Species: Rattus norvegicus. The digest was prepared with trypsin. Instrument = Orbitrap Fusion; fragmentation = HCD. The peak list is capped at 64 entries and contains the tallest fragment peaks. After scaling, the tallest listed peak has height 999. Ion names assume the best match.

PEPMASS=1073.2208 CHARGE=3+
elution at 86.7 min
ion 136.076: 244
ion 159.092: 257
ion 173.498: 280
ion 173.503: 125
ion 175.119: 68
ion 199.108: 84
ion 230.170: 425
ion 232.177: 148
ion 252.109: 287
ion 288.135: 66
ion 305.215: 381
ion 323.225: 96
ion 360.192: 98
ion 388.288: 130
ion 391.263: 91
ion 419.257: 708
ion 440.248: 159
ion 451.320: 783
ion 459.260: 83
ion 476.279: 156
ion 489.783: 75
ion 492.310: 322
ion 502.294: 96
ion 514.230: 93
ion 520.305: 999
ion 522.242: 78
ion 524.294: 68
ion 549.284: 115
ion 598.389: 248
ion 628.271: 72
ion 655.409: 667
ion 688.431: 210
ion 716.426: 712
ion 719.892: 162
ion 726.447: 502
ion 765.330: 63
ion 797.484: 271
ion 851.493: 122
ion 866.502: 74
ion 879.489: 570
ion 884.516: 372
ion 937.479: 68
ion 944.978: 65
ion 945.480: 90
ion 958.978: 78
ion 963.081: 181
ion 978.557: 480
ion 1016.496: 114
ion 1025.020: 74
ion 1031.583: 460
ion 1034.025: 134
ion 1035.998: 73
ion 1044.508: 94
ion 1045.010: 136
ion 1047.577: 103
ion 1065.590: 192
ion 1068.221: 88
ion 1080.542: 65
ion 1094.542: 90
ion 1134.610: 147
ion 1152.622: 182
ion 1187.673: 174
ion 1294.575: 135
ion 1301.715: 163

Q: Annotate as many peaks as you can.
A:
136.076	imm Y
159.092	imm W
199.108	int. TP
252.109	int. NH
288.135	int. TW
305.215	cleaved tag
360.192	int. PVY
391.263	a1
419.257	b1
451.320	y1
459.260	int. PVYV
492.310	a2
502.294	b2-18
514.230	int. PTWE
520.305	b2
598.389	y2
628.271	int. PTWEN
655.409	y3
688.431	a4
716.426	b4
719.892	y11^2
726.447	y4
765.330	int. PTWENH
797.484	y5
851.493	a5
866.502	y6-18
879.489	b5
884.516	y6
958.978	b14^2
978.557	b6
1025.020	y16-17^2
1031.583	y7
1035.998	b16-17^2
1044.508	b16^2
1045.010	b16^2+i
1047.577	b7-18
1065.590	b7
1134.610	b8-18
1152.622	b8
1187.673	y9
1301.715	y10

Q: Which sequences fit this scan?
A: [TMTpro]-NTPVYVSSPTWENHNGVFSAAGFK[TMTpro]
How sure: 99%
Runners-up: none in contention

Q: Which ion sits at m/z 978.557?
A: The peak at m/z 978.557 is the ion b6, which here means the first 6 residues (NTPVYV), charge 1+.

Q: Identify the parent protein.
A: Aspartate aminotransferase, cytoplasmic (Got1, P13221), residues 131 to 154.

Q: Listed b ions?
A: b1, b2, b4, b5, b6, b7, b8, b14 and b16.